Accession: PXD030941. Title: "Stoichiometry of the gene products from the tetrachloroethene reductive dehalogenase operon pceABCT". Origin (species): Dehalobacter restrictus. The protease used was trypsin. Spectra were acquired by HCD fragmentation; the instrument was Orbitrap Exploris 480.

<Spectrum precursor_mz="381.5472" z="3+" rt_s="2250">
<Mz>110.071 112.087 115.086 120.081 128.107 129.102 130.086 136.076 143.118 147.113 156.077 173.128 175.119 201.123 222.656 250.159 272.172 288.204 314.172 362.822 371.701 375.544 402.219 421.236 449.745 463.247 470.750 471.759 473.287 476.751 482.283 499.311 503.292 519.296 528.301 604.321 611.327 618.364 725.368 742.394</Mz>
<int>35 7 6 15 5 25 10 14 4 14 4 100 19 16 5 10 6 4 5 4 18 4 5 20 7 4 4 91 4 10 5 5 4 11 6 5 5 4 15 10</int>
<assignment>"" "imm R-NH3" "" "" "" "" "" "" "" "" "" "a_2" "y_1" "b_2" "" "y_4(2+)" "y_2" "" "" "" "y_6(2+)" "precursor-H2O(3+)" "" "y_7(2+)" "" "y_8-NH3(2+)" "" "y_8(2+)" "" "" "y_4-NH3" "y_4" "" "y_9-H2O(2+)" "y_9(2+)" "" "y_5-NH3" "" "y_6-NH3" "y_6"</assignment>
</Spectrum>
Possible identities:
1. SLTVNEARPR	99%
Modified residues: none
Formula: C47H83N17O16
Calculated monoisotopic mass: 1141.6204 Da
Explained intensity: 65%
Cleavages seen: 7 of 9
Organism: Dehalobacter restrictus
Order not fixed by the main ion series: N5-E6, A7-R8